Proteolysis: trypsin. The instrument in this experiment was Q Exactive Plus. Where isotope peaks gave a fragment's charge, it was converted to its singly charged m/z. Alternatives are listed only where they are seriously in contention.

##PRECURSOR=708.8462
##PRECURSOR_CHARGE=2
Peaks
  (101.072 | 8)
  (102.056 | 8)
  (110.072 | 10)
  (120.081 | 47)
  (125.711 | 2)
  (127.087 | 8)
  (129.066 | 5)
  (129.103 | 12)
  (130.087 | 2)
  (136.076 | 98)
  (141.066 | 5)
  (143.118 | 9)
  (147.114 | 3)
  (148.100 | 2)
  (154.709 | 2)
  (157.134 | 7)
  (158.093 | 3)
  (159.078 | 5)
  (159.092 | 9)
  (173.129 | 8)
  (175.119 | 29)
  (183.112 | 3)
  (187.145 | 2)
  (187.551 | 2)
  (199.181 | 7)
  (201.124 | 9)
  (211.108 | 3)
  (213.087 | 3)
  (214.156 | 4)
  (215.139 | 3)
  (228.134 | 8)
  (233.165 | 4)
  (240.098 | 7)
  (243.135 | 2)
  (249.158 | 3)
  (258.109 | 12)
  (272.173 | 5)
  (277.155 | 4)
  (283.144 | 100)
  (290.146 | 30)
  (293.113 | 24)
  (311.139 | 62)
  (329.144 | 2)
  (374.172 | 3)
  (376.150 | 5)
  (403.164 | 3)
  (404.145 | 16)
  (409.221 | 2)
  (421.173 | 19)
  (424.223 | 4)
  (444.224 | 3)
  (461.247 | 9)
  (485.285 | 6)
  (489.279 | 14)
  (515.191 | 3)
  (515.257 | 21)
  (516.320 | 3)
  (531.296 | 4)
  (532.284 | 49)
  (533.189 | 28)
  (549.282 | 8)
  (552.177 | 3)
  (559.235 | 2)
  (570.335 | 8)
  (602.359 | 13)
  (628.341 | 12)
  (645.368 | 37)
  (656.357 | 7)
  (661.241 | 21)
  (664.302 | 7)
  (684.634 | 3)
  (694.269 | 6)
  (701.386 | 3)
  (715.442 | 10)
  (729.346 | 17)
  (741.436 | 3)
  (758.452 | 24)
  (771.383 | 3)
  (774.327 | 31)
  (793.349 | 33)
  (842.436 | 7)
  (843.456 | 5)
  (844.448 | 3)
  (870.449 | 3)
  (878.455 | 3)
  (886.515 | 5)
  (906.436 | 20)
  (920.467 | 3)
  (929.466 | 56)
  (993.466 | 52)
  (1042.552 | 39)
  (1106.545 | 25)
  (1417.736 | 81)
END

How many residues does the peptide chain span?
Residues: 11.

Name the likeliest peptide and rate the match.
FYLSLEDNLM(+15.99)R, probability 99%

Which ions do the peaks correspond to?
283.144 -> a2 | 136.076 -> imm. Y | 311.139 -> b2 | 929.466 -> y8-CH4SO | 993.466 -> y8 | 120.081 -> imm. F | 1042.552 -> y9-CH4SO | 793.349 -> y6 | 175.119 -> y1 | 1106.545 -> y9 | 906.436 -> y7 | 549.282 -> y4 | 102.056 -> imm. E | 664.302 -> y5 | 842.436 -> y7-CH4SO | 485.285 -> y4-CH4SO | 424.223 -> b3 | 158.093 -> y1-NH3

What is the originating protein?
Protein translocase subunit SecA (secA, Q9LCT3), residues 586 to 596.